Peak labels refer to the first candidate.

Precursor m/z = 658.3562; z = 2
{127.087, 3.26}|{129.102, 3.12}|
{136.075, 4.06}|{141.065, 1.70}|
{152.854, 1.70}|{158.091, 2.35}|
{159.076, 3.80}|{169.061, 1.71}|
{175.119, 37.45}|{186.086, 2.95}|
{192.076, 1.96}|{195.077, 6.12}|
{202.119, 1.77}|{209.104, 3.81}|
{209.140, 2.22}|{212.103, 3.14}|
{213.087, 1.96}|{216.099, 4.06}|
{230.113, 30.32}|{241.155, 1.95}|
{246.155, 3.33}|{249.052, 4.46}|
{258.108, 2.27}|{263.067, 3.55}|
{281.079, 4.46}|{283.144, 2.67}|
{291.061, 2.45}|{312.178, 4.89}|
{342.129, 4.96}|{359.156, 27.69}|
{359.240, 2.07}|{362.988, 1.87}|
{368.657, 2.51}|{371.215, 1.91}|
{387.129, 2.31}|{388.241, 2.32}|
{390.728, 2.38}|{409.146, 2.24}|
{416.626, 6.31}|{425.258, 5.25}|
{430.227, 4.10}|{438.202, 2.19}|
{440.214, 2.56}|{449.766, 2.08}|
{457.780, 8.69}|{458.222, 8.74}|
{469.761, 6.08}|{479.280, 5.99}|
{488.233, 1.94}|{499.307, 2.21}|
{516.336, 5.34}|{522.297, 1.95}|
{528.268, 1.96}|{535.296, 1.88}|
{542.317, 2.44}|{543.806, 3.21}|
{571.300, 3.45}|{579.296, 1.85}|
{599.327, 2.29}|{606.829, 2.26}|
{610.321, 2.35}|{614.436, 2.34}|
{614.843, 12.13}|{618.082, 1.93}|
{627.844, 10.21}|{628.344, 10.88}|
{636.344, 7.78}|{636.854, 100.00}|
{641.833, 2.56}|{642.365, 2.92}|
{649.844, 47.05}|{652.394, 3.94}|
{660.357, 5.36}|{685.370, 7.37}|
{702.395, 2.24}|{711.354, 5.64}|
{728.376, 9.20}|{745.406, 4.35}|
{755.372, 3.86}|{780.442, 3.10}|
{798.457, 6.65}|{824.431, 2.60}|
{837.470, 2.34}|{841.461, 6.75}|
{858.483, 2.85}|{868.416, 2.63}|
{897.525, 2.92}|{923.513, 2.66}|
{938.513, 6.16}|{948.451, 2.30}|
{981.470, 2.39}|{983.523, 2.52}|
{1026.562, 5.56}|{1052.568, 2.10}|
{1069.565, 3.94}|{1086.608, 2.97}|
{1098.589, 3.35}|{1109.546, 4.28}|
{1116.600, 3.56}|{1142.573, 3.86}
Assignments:
158.091: y1-NH3
175.119: y1
202.119: a2
212.103: b2-H2O
213.087: b2-NH3
230.113: b2
342.129: b3-NH3
359.156: b3
371.215: y3-NH3
388.241: y3
430.227: a4
440.214: b4-H2O
458.222: b4
479.280: y8²⁺
535.296: y9-NH3²⁺
542.317: y4-NH3
543.806: y9²⁺
571.300: b5
599.327: y10-NH3²⁺
610.321: b6-H2O
649.844: precursor-NH3²⁺
728.376: y6-NH3
745.406: y6
841.461: y7-NH3
858.483: y7
1069.565: y9-NH3
1086.608: y9
Possible identities:
1. TQEVLGEK[Carbamyl]GRR, probability 0.55
Measured neutral mass: 1314.698 Da

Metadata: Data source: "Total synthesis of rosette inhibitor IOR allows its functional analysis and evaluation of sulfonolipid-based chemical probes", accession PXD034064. Proteolysis: trypsin.